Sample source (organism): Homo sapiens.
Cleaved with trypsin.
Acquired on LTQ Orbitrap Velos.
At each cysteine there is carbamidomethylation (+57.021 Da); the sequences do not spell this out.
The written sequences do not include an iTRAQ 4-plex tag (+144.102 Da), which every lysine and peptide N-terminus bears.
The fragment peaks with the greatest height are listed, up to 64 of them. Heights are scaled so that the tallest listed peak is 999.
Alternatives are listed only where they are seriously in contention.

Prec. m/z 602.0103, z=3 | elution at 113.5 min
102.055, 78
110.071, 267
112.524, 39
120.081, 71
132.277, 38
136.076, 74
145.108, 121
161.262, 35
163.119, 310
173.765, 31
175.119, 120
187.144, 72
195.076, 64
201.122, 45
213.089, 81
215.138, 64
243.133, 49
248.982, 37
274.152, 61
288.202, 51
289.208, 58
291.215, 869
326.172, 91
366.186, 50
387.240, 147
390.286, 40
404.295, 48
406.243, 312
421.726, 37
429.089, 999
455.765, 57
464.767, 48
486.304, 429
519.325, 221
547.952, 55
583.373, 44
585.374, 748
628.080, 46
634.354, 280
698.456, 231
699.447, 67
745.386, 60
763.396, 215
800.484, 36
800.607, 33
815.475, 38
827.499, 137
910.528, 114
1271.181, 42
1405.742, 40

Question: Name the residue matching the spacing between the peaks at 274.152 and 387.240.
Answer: A gap of 113.088 fits leucine or isoleucine (L/I), residue mass 113.084.

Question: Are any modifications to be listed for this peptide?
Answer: No.

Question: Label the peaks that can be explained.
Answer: 102.06 = imm(E); 145.11 = intact tag; 187.14 = int(TL-CO); 215.14 = int(TL); 243.13 = int(LE); 274.15 = b1; 291.22 = y1; 387.24 = b2; 406.24 = y2; 486.30 = b3; 519.33 = y3; 585.37 = b4; 634.35 = y4; 698.46 = b5; 745.39 = y5-H2O; 763.40 = y5; 827.50 = b6

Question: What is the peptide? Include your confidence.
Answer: EIVVLETLEDIDK (confidence 99%)

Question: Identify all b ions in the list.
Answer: b1, b2, b3, b4, b5 and b6.

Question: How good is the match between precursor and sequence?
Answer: The m/z should be 602.0113 in theory, so the error is -1.7 ppm.

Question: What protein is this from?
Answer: Reticulocalbin-1 (RCN1, Q15293), residues 205 to 217.

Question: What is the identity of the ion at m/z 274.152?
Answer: mz=274.152; ion=b1; description=the first residue (E), charge 1+